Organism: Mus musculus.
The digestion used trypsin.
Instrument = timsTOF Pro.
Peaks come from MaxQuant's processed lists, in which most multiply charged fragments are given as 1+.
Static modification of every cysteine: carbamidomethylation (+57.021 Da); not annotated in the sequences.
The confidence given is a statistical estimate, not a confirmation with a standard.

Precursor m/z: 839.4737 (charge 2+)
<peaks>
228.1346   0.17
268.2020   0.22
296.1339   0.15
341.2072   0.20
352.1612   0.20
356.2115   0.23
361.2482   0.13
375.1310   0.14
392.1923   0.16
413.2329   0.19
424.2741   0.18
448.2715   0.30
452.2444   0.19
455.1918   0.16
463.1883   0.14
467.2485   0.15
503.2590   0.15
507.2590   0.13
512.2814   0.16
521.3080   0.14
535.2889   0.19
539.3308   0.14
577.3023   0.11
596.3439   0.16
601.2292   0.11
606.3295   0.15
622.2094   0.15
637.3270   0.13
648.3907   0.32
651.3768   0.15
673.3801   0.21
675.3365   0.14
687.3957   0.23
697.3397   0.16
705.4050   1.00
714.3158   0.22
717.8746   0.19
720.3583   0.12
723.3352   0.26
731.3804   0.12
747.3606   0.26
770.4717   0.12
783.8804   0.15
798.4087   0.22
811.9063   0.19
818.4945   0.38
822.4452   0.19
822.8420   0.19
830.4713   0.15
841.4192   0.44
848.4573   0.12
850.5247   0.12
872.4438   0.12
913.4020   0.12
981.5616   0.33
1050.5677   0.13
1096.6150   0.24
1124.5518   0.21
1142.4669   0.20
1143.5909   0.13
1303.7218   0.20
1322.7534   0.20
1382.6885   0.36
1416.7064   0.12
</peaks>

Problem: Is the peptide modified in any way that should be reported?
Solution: No modification to report.

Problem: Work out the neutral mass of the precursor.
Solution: The m/z less the proton mass (1.00728), all multiplied by 2, is 1676.933 Da.

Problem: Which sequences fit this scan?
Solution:
1. ELINLNYIGTVSLTK (prob. 0.99)

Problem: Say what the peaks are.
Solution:
  356.2115 b3
  361.2482 y3
  448.2715 y4
  452.2444 b4-H2O
  596.3439 y11-NH3 2+
  648.3907 y6
  687.3957 y7-H2O
  705.4050 y7
  818.4945 y8
  830.4713 precursor-H2O 2+
  981.5616 y9
  1322.7534 y12

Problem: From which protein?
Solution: Dehydrogenase/reductase SDR family member 7 (Dhrs7, Q9CXR1), residues 157 to 171.

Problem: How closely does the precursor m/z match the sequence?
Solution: Calculation gives m/z 839.4747, hence an error of -1.2 ppm.

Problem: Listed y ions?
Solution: y3, y4, y6, y7, y8, y9 and y12.